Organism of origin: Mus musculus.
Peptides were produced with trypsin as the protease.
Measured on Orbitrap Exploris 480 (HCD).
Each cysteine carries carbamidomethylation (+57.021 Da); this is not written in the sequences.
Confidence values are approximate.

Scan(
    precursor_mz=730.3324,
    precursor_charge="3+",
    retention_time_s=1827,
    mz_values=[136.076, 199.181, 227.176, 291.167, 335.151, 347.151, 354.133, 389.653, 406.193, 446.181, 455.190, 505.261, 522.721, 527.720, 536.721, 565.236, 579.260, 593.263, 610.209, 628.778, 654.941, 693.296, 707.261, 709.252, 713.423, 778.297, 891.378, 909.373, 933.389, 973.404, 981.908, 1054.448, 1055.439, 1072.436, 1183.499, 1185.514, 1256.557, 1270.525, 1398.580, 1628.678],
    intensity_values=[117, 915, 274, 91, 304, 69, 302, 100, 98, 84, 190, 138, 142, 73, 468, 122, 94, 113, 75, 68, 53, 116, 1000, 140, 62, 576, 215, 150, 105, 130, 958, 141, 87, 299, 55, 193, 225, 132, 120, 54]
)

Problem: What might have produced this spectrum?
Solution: IIPSGDAHQSEYIAPCDCR
Estimated confidence: almost certain

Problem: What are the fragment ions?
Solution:
  707.261 y5
  981.908 y17²⁺
  199.181 a2
  778.297 y6
  335.151 y2
  354.133 y5²⁺
  227.176 b2
  891.378 y7
  1054.448 y8
  1270.525 y10
  973.404 y17-NH3²⁺
  565.236 int PSGDAH
  1398.580 y11
  136.076 imm Y
  933.389 y16²⁺
  389.653 y6²⁺
  610.209 y4
  527.720 y8²⁺
  1183.499 y9
  654.941 y17³⁺